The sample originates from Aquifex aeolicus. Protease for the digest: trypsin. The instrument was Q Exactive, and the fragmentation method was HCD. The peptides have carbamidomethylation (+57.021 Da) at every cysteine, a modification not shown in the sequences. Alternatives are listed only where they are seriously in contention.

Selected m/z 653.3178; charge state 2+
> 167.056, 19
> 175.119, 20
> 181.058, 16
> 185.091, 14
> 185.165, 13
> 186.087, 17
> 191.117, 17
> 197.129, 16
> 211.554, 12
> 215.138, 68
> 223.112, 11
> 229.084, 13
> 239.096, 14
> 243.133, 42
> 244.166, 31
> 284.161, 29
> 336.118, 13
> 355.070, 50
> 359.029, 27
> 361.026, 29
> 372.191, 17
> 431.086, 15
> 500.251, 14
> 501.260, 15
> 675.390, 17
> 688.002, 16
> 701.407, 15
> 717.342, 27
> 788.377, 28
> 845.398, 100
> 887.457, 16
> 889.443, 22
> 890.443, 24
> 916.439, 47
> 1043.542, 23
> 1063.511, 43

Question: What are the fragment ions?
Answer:
| m/z | ion |
|---|---|
| 244.166 | y2+ +PK |
| 501.260 | y4+ +EQ |
| 717.342 | y6+ +SE |
| 788.377 | y7+ +A |
| 845.398 | y8+ +G |
| 916.439 | y9+ +A |
| 1063.511 | y10+ +F |
| 243.133 | b2+ +EL |
| 372.191 | b3-H2O+ |
| 500.251 | b5-H2O+ |
| 215.138 | a2+ |

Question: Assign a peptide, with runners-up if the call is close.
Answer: ELFAGASEEQPK (near certain)

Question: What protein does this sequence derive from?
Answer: Uncharacterized globin-like protein aq_211 (aq_211, O66586), residues 41 to 52.

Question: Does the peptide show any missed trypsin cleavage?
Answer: No.